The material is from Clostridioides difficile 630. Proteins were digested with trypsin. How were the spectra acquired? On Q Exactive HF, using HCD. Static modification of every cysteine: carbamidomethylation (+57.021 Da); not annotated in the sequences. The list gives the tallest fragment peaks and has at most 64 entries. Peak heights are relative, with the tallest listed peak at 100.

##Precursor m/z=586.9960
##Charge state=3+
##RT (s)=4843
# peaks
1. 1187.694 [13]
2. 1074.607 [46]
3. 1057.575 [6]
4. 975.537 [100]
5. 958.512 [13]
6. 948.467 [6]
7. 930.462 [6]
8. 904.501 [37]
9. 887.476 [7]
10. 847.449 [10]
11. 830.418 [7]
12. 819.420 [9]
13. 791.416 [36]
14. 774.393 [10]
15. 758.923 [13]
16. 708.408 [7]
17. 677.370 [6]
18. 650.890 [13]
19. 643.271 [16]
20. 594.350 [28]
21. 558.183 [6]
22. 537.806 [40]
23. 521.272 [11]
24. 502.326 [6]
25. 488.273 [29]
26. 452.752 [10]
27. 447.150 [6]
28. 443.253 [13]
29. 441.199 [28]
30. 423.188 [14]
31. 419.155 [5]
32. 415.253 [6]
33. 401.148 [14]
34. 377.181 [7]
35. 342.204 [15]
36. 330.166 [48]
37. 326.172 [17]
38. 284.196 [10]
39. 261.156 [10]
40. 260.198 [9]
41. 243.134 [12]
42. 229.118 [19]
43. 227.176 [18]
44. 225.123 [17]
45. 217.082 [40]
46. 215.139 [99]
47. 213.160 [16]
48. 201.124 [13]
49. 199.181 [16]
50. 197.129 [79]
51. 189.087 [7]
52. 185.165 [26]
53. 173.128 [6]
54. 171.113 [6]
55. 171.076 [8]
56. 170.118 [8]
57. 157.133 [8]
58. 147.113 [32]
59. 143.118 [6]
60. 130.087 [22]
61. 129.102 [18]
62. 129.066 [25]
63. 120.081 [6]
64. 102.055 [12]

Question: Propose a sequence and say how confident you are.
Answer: {"EITDLLVAINRPYNK": "near certain, 99%"}

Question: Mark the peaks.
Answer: y8 975.537, a2 215.139, internal ITD 330.166, y9 1074.607, internal TD 217.082, y9(2+) 537.806, y7 904.501, y6 791.416, y1 147.113, y8(2+) 488.273, b4-H2O 441.199, y10(2+) 594.350, internal LV-CO 185.165, y1-NH3 130.087, internal DL 229.118, internal LL 227.176, y1-H2O 129.102, b3-H2O 326.172, b2-H2O 225.123, internal LL-CO 199.181, internal LV 213.160, internal DLL 342.204, y13(2+) 758.923, y8-NH3 958.512, internal DL-CO 201.124, internal ITDL 443.253, y10 1187.694, y11(2+) 650.890, a1 102.055, b2 243.134, y4 521.272, y6-NH3 774.393, y2 261.156, internal LVA 284.196, y7(2+) 452.752, internal TD-CO 189.087, y12(2+) 708.408, y7-NH3 887.476, internal VA 171.113, y5 677.370, y9-NH3 1057.575, internal VA-CO 143.118

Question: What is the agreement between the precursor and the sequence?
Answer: Compared with the calculated m/z (586.9965), the error amounts to -0.8 ppm.

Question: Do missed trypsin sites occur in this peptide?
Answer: It has none.

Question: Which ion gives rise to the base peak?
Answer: The ion y8 accounts for m/z 975.537: the last 8 residues (AINRPYNK), charge 1+.

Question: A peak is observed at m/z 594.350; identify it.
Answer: The ion y10(2+) accounts for m/z 594.350: the last 10 residues (LVAINRPYNK), charge 2+.